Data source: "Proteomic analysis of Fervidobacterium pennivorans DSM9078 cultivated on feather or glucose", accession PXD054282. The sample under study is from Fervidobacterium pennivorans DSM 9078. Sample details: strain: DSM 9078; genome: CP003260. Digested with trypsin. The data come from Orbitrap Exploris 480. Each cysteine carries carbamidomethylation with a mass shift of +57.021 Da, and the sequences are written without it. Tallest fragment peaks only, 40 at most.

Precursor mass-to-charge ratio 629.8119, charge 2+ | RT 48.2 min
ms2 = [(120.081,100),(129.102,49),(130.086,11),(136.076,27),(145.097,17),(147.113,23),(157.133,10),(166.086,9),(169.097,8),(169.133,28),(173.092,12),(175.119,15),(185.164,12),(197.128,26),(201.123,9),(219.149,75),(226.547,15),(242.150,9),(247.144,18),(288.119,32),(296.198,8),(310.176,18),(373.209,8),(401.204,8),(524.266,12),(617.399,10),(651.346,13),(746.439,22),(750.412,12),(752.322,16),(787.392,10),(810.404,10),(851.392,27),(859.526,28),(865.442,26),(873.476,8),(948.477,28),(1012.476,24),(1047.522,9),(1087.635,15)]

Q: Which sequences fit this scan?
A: FVM[Oxidation]DVNNIYK
Assignment confidence: very high, 99%
Next best: none found

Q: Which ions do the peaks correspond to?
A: 120.081 [F immonium], 129.102 [y1-H2O], 130.086 [y1-NH3], 136.076 [Y immonium], 147.113 [y1], 219.149 [a2], 247.144 [b2], 310.176 [y2], 651.346 [y5], 750.412 [y6], 865.442 [y7], 948.477 [y8-CH4SO], 1012.476 [y8]